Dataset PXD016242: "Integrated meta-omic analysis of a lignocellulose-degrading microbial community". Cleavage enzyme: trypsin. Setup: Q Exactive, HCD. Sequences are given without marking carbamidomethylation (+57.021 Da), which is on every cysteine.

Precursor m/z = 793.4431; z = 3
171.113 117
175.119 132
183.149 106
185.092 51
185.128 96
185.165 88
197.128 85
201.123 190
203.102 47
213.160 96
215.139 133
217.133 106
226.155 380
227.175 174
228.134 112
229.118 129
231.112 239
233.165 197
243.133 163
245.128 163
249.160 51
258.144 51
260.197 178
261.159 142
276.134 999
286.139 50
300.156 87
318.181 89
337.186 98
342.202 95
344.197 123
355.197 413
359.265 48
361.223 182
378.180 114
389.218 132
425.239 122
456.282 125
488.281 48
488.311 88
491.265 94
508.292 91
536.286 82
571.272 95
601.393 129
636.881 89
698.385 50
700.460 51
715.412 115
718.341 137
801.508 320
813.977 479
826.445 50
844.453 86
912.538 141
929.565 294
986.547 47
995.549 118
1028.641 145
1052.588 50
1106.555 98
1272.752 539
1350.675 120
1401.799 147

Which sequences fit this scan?
AGFLFTDPKEPFVQTVLQ(+0.98)VLK
Match confidence: very strong, 99%
Not ruled out: none found

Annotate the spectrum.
[(260.197, "y2"), (359.265, "y3"), (488.311, "y4"), (601.393, "y5"), (700.460, "y6"), (801.508, "y7"), (929.565, "y8"), (1028.641, "y9"), (1272.752, "y11"), (636.881, "y11^2+"), (1401.799, "y12"), (813.977, "y14^2+"), (995.549, "y17^2+"), (276.134, "b3"), (389.218, "b4"), (536.286, "b5"), (1106.555, "b10"), (1350.675, "b12"), (912.538, "y8-NH3"), (456.282, "y8-H2O^2+"), (986.547, "y17-H2O^2+"), (361.223, "a4"), (508.292, "a5"), (185.165, "int(VL-CO)"), (201.123, "int(TV)"), (213.160, "int(VL)"), (215.139, "int(LQ(+0.98)-CO)"), (217.133, "int(PF-CO)"), (226.155, "int(PK)"), (228.134, "int(VQ)"), (229.118, "int(Q(+0.98)V)"), (233.165, "int(FL-CO)"), (243.133, "int(LQ(+0.98))"), (245.128, "int(PF)"), (258.144, "int(KE)"), (261.159, "int(FL)"), (318.181, "int(GFL)"), (337.186, "int(PKE-H2O)"), (342.202, "int(VLQ(+0.98))"), (344.197, "int(PFV)"), (355.197, "int(PKE)"), (698.385, "int(PKEPFV)")]